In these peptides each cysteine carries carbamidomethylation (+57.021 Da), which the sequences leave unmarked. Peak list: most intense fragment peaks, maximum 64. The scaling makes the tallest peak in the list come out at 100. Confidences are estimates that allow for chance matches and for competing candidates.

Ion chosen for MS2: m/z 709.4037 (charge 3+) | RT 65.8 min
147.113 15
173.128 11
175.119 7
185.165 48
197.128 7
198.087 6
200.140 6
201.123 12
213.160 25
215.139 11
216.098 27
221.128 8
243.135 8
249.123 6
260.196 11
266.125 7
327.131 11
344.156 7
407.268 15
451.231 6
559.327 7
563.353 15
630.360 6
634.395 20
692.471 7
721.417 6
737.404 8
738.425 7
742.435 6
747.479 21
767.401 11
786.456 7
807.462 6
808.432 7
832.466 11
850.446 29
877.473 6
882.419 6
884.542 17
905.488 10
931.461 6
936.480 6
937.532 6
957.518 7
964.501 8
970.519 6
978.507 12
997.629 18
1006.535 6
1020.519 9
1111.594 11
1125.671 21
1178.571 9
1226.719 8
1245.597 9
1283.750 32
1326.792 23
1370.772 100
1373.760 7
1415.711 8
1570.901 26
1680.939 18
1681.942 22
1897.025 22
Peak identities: 147.113 = y1 | 260.196 = y2 | 407.268 = y3 | 563.353 = y5 | 634.395 = y6 | 747.479 = y7 | 884.542 = y8 | 997.629 = y9 | 1125.671 = y11 | 1226.719 = y12 | 1283.750 = y13 | 1370.772 = y14 | 742.435 = y15^2 | 1570.901 = y16 | 957.518 = y19^2 | 213.160 = b2 | 1680.939 = y17-H2O | 1681.942 = y17-NH3 | 905.488 = y18-NH3^2 | 1897.025 = y19-NH3 | 738.425 = b7-H2O | 1111.594 = b12-H2O | 185.165 = a2 | 173.128 = SL-CO internal | 198.087 = SQ-H2O internal | 201.123 = SL internal | 216.098 = SQ internal | 344.156 = SQQ internal
Best hit: IVSQQSLSGTGALHLAGVFIK
Chance of being right: 0.99
PTMs: none; Chemical formula: C96H160N26O28; Calculated monoisotopic mass: 2125.1895 Da; Error: -0.1 ppm; Backbone bonds with an ion: 15 of 20; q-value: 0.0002; Protein: Aspartate aminotransferase (AAT21, Q59N40); Protein's organism: Candida albicans

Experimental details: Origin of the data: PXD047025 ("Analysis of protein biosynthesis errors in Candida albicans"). This one is from Candida albicans. The sample: strain: T0; genotype: wild type; material: cells; medium: YPD; time: exponential phase (OD 1.0-1.5). Proteins were proteolysed with trypsin. The instrument was Q Exactive.